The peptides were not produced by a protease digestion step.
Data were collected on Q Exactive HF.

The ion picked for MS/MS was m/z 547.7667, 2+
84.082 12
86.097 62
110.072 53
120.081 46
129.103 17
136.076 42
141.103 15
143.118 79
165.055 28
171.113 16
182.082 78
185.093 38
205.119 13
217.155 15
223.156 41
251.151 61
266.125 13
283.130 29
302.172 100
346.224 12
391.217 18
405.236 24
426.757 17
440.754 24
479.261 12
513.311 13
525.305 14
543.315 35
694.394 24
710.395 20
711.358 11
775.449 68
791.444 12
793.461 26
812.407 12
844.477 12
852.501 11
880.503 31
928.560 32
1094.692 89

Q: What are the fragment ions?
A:
182.08 y(1) +Y
283.13 y(2) +T
171.11 b(2) +GL
711.36 b(6)
812.41 b(7) +T
143.12 a(2)
86.10 imm L/I
110.07 imm H
120.08 imm F
136.08 imm Y

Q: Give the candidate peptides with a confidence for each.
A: GLFQHQTTY (secure)
Further peaks fit a co-eluting peptide: HLLDSKVPSV/2 at m/z 547.81, with y(2) 205.12, b(2) 251.15, y(3) 302.17, b(4) 479.26, b(6) 694.39, b(7) 793.46, y(8) 844.48